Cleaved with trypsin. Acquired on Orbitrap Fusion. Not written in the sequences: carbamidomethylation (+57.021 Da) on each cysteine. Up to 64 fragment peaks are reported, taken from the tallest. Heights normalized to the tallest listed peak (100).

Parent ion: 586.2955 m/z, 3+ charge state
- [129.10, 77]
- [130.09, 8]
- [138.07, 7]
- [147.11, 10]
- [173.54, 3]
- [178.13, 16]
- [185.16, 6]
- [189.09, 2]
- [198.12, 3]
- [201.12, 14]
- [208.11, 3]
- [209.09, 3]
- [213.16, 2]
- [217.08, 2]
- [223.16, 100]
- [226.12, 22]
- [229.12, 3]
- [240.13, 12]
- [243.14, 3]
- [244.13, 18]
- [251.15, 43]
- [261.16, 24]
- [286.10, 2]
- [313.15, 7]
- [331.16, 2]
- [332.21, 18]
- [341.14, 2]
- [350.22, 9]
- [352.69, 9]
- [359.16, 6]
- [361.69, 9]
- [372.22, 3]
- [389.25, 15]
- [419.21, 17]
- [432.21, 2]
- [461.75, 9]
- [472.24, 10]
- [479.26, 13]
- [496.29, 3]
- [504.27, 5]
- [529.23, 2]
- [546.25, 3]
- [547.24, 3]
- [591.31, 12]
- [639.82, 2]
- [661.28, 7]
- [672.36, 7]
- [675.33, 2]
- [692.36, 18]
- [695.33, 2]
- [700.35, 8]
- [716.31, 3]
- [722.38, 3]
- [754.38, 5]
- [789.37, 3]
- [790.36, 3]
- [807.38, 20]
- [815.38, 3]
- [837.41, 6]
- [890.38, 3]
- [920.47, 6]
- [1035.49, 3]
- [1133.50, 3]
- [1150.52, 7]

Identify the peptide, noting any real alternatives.
HIVEKDDLDTSDKNK
How sure: 0.99

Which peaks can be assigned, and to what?
129.10  y(1)-H2O
130.09  y(1)-NH3
147.11  y(1)
185.16  IV-CO internal
189.09  TS internal
201.12  VE-CO internal
213.16  IV internal
217.08  DT internal
223.16  a(2)
229.12  VE internal
240.13  b(4)(2+)
243.14  y(2)-H2O
244.13  y(2)-NH3
251.15  b(2)
261.16  y(2)
313.15  SDK-H2O internal
331.16  SDK internal
332.21  b(3)-H2O
350.22  b(3)
352.69  b(6)-H2O(2+)
359.16  KDD internal
361.69  b(6)(2+)
372.22  y(3)-NH3
389.25  y(3)
419.21  b(7)(2+)
432.21  TSDK internal
472.24  VEKD internal
479.26  b(4)
504.27  y(4)
591.31  y(5)
639.82  y(11)(2+)
675.33  y(6)-NH3
692.36  y(6)
695.33  y(12)-H2O(2+)
722.38  b(6)
789.37  y(7)-H2O
790.36  y(7)-NH3
807.38  y(7)
837.41  b(7)
920.47  y(8)
1035.49  y(9)
1133.50  y(10)-NH3
1150.52  y(10)

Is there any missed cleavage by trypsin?
The chain stayed uncut after K5 and K13, which makes 2.

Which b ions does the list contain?
b2, b3, b4, b6 and b7.

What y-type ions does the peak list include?
y1, y2, y3, y4, y5, y6, y7, y8, y9, y10 and y11.